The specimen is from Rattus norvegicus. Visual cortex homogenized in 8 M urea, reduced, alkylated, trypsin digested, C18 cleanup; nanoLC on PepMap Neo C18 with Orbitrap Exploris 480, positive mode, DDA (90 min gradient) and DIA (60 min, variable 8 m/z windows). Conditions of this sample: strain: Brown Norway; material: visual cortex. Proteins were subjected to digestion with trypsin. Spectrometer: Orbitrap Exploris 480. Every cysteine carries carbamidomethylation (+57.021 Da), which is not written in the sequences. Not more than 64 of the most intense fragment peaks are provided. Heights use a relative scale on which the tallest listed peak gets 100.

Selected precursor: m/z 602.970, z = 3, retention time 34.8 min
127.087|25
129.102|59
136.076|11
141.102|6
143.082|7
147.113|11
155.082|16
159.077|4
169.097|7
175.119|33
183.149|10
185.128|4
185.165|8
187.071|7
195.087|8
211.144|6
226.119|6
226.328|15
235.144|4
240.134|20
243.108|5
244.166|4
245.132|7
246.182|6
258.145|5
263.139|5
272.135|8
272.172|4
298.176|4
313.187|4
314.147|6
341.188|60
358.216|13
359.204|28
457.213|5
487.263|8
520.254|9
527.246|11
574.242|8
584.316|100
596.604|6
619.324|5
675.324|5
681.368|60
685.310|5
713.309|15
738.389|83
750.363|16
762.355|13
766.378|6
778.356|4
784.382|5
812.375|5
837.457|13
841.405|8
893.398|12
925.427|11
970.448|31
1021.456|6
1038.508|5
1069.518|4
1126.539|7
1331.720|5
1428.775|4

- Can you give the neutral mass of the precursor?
  First m/z − 1.00728, then × 3: 1805.888 Da.

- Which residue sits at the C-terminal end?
  Arginine, i.e. R.

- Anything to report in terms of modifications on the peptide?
  No, none.

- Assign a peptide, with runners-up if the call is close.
  EKPLSGGDGEVGPPQPSR
Confidence: 99%

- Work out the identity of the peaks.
  internal GP-28 = 127.09; internal GP = 155.08; internal GE-28 = 159.08; b3-18^2 = 169.10; y1 = 175.12; internal PL-28 = 183.15; internal GE = 187.07; internal PL = 211.14; internal PQ = 226.12; b2-18 = 240.13; b2 = 258.15; internal PLS = 298.18; y6^2 = 341.19; y3 = 359.20; y4 = 487.26; internal PLSGGD = 527.25; y5 = 584.32; y6 = 681.37; y7 = 738.39; b8-18 = 766.38; b8 = 784.38; y8 = 837.46; b9 = 841.41; b10 = 970.45; b11 = 1069.52; b12 = 1126.54

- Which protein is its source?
  Protein bassoon (Bsn, O88778), residues 1444 to 1461.

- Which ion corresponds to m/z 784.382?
  At m/z 784.382 the ion is b8, which denotes the first 8 residues (EKPLSGGD), charge 1+.

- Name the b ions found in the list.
  b2, b8, b9, b10, b11 and b12.